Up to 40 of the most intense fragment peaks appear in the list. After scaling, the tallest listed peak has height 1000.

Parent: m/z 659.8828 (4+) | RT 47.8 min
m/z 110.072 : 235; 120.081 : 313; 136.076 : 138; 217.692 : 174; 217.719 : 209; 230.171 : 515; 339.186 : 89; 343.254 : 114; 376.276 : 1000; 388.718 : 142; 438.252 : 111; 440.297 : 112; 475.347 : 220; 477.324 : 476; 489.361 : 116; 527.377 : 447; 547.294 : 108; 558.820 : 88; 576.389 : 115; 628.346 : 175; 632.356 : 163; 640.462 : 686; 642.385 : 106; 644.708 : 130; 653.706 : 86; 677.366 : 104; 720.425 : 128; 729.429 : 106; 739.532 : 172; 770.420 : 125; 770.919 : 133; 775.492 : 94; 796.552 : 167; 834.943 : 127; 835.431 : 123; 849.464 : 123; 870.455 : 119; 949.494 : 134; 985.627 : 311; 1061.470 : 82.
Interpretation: [+229.1629]-ILAIVGTAESNSEHPLGAAVTK[+229.1629]
Assignment confidence: 0.99
Mods: a TMT 6/10/11-plex tag on the N-terminus and a TMT 6/10/11-plex tag on K22
Molecular formula: C111[13C]8H200N28[15N]2O36
Explained intensity: 61%
Bonds covered: 13 of 21
Protein's organism: Rattus norvegicus
Observed mass: 2635.502 Da
Order taken from the database: L2-A3, S10-H14, P15-L16, G17-A19
Identified fragments: y1 = 376.276; b4 = 640.462; intact tag = 230.171; y2 = 477.324; b3 = 527.377; y8 = 985.627; H immonium = 110.072; b5 = 739.532; b6 = 796.552; y17++ = 949.494; y13++ isotope = 770.919; y14++ = 834.943; y13++ = 770.420; y15++ = 870.455; y3 = 576.389; b1 = 343.254; y6 = 775.492

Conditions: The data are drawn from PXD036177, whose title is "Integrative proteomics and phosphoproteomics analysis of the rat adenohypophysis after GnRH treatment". The origin of the sample is Rattus norvegicus. Digestion was done with trypsin. Acquisition: HCD on Q Exactive HF.